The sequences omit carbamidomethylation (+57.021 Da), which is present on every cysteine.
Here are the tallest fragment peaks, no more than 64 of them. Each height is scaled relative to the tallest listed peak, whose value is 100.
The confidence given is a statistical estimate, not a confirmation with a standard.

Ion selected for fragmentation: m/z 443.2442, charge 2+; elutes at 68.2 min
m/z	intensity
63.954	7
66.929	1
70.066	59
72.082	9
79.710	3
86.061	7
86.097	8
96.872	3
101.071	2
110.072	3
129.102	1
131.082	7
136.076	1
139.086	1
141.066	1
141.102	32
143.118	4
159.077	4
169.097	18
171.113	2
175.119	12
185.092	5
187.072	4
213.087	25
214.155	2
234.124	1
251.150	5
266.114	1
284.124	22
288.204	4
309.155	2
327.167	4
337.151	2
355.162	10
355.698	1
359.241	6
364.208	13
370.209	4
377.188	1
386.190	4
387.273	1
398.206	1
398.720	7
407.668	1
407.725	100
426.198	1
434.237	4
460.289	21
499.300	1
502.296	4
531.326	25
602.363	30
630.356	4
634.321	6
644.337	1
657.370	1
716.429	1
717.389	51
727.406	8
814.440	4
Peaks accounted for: imm(P) = 70.066, imm(L/I) = 86.097, a(2) = 141.102, int DA-CO = 159.077, b(2) = 169.097, y(1) = 175.119, int PD-CO = 185.092, int DA = 187.072, int PD = 213.087, b(3)-H2O = 266.114, b(3) = 284.124, y(2) = 288.204, a(4) = 327.167, b(4)-H2O = 337.151, b(4) = 355.162, y(3) = 359.241, a(5) = 398.206, y(8)-H2O++ = 398.720, y(8)++ = 407.725, b(5) = 426.198, p-H2O++ = 434.237, y(4) = 460.289, y(5) = 531.326, y(6) = 602.363, y(7) = 717.389, y(8) = 814.440
Peptide: APDAATALR, 99%
Molecular formula: C37H64N12O13
Precursor error: +2.6 ppm
Share of listed intensity explained: 80%
Cleavages seen: 8 of 8
Residues whose order the peaks leave open: none

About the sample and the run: Recorded for this sample: organism: Synechococcus; treatment: cyanophage infection. Digestion enzyme: trypsin. The instrument in this experiment was Q Exactive; ions were fragmented by HCD.